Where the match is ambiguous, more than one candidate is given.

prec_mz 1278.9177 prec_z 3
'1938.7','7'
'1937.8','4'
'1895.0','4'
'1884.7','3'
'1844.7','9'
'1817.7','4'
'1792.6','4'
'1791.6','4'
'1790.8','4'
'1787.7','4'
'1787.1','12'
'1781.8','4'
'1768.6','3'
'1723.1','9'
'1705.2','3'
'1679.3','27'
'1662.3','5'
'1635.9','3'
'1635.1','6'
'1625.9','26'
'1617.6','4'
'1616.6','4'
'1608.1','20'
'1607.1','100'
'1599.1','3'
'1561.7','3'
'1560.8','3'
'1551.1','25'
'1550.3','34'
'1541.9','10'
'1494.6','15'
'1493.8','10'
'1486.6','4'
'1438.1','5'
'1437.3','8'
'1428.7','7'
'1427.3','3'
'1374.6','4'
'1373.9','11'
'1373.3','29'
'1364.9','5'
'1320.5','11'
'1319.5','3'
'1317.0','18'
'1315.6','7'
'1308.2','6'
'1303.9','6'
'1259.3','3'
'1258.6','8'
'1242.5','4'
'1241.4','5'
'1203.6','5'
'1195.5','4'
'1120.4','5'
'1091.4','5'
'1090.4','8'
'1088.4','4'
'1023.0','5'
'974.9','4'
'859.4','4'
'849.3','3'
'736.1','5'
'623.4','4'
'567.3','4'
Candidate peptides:
  EVDEIYDNLDLDDKGYFETDEIIQLLLGSSEDE (confidence 99%)
Monoisotopic mass: 3833.7419 Da
Error: -2.8 ppm
Intensity explained: 44%
Bonds covered: 12 of 32
Species: Bemisia tabaci
Residues whose order the peaks leave open: E1-L11, D12-Y16, E18-T19, E21-I22, G28-E31, D32-E33
Fragment ions: 1607.1 = b(27)(2+); 1550.3 = b(26)(2+); 1317.0 = b(22)(2+); 1787.1 = b(31)(2+); 1493.8 = b(25)(2+); 1844.7 = b(32)(2+) or y(32)-18(2+); 1258.6 = y(22)(2+); 1437.3 = b(24)(2+); 1090.4 = y(10); 1023.0 = b(17)(2+); 736.1 = y(7); 1203.6 = y(11); 1790.8 = y(16); 1791.6 = y(16) M+1; 1937.8 = y(17); 623.4 = y(6); 1195.5 = b(20)(2+); 1561.7 = y(14) M+1; 1560.8 = y(14); 1319.5 = b(11); 849.3 = y(8)

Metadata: The material is from Bemisia tabaci. The sample: material: whole adult insects; medium: cotton seedlings. Enzyme used for proteolysis: trypsin. Note that the instrument was LTQ Orbitrap Velos. Fragment tolerance: 0.5 m/z.